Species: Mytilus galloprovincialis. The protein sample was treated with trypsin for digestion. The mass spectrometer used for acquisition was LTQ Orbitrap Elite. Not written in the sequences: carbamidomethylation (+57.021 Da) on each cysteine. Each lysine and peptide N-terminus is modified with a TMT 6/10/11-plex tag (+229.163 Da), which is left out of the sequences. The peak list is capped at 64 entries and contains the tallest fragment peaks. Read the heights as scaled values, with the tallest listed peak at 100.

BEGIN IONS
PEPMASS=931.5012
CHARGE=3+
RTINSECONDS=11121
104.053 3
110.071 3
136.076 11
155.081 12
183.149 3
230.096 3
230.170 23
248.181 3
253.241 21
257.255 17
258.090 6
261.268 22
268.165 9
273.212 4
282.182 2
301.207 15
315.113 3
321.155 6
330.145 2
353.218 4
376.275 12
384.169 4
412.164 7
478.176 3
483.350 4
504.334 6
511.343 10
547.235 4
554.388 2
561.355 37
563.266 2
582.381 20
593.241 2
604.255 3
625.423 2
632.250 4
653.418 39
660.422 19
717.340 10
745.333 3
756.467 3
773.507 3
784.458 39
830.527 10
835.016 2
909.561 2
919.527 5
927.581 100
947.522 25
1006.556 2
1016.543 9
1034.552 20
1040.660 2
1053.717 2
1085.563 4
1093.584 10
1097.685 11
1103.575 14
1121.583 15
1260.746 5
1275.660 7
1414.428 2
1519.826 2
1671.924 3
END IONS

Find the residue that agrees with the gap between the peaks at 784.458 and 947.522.
Gap of 163.064 observed, consistent with residue mass 163.063 for tyrosine (Y).

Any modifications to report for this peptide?
No modification to report.

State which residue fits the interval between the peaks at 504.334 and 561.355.
Observed difference: 57.021. Matching residue: glycine (G). Residue mass: 57.021.

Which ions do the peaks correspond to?
m/z 104.053: Imm-M
m/z 136.076: Imm-Y
m/z 155.081: internal PG
m/z 230.096: internal PC-28
m/z 230.170: tag ion
m/z 258.090: internal PC
m/z 268.165: internal GLP
m/z 273.212: a1
m/z 282.182: internal PIA
m/z 301.207: b1
m/z 315.113: internal GPC
m/z 353.218: internal PIAA
m/z 376.275: y1
m/z 412.164: internal PGPC
m/z 478.176: internal GPCY
m/z 483.350: a3
m/z 504.334: y2
m/z 511.343: b3
m/z 554.388: a4
m/z 561.355: y3
m/z 582.381: b4
m/z 625.423: a5
m/z 632.250: internal PGPCYG
m/z 653.418: b5
m/z 660.422: y4
m/z 756.467: a6
m/z 773.507: y5
m/z 784.458: b6
m/z 830.527: y6
m/z 919.527: a7
m/z 927.581: y7
m/z 947.522: b7
m/z 1006.556: a8
m/z 1016.543: b8-18
m/z 1034.552: b8
m/z 1040.660: y8
m/z 1093.584: a9
m/z 1097.685: y9
m/z 1103.575: b9-18
m/z 1121.583: b9
m/z 1260.746: y10
m/z 1275.660: b11

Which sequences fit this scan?
  APIAAMYSSPGPCYGLPGLVGQK | high